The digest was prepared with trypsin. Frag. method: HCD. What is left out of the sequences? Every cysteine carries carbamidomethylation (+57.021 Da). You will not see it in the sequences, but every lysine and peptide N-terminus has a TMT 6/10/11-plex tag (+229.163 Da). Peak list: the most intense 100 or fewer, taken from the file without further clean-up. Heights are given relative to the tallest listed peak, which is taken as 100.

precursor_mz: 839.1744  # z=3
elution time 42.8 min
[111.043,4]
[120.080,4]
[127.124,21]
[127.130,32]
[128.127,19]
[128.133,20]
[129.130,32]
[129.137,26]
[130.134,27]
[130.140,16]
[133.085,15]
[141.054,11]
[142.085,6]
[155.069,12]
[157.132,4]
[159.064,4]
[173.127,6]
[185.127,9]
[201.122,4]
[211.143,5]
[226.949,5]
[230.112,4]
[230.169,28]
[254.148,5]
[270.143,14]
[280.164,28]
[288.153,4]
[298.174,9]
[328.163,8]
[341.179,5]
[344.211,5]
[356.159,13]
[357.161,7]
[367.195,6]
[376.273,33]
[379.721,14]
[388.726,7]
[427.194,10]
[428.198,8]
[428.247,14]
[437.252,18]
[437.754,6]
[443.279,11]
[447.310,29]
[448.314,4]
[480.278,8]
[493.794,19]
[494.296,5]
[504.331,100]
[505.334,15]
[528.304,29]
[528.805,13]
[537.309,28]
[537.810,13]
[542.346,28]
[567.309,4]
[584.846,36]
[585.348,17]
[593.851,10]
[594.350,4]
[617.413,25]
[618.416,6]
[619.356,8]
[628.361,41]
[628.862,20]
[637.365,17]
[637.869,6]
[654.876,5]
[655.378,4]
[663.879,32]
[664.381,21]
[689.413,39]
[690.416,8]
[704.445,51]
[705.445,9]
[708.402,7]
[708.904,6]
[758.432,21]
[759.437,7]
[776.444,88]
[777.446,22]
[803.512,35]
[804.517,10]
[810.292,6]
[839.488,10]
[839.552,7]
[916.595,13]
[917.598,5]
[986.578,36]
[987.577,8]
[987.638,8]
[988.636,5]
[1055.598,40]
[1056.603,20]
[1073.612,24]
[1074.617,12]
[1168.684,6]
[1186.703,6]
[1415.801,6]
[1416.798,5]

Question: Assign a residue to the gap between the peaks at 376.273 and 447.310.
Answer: Taking the difference yields 71.037, in agreement with alanine (A), residue mass 71.037.

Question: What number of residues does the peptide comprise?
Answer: Its length is 21 residues.

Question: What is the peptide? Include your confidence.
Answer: NVVFSPLSISAALAIVSLGAK
How sure: very high

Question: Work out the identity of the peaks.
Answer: 120.080 immonium F, 127.124 reporter, 127.130 reporter, 128.127 reporter, 128.133 reporter, 129.130 reporter, 129.137 reporter, 130.134 reporter, 130.140 reporter, 157.132 int AL-28, 173.127 int LS-28, 185.127 int AL, 201.122 int LS, 211.143 int PL, 230.112 int SAA, 230.169 intact tag, 270.143 int SIS-18, 280.164 int SPL-18, 288.153 int SIS, 298.174 int SPL, 344.211 b1, 376.273 y1, 443.279 b2, 447.310 y2, 448.314 y2+i, 504.331 y3, 505.334 y3+i, 542.346 b3, 617.413 y4, 618.416 y4+i, 689.413 b4, 690.416 b4+i, 704.445 y5, 705.445 y5+i, 758.432 b5-18, 759.437 b5-18+i, 776.444 b5, 777.446 b5+i, 803.512 y6, 804.517 y6+i, 916.595 y7, 917.598 y7+i, 986.578 b7, 987.577 b7+i, 987.638 y8, 988.636 y8+i, 1055.598 b8-18, 1056.603 b8-18+i, 1073.612 b8, 1074.617 b8+i, 1168.684 b9-18, 1186.703 b9, 1415.801 b12, 1416.798 b12+i